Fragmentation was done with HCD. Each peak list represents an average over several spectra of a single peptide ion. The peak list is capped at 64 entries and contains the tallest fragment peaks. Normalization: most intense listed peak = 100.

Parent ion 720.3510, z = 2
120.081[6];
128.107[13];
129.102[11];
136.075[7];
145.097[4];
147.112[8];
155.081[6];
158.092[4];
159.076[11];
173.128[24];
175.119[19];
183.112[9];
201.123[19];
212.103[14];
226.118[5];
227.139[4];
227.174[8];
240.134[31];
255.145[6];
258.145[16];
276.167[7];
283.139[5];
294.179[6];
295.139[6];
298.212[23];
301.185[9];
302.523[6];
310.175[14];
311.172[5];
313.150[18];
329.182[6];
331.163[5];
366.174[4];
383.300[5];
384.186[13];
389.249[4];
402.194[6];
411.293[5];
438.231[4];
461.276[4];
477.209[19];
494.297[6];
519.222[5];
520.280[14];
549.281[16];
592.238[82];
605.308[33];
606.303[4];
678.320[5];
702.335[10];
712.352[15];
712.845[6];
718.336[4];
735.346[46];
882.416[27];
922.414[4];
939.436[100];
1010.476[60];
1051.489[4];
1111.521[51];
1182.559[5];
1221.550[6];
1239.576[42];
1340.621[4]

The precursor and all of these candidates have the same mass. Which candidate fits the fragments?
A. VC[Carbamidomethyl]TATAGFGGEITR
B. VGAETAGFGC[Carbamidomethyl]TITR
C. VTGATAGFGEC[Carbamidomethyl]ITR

C, sequence VTGATAGFGEC[Carbamidomethyl]ITR. The b and y ion matches total 6 for A, 5 for B and 16 for C.

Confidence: 99%
Fragment ions: 120.081 (Imm-F), 158.092 (y1-17), 159.076 (int TG), 173.128 (a2), 175.119 (y1), 183.112 (b2-18), 201.123 (b2), 240.134 (b3-18), 258.145 (b3), 276.167 (y2), 301.185 (a4), 311.172 (b4-18), 329.182 (b4), 331.163 (int TGAT), 389.249 (y3), 549.281 (y4), 678.320 (y5), 735.346 (y6), 882.416 (y7), 922.414 (y8-17), 939.436 (y8), 1010.476 (y9), 1111.521 (y10), 1182.559 (y11), 1239.576 (y12), 1340.621 (y13)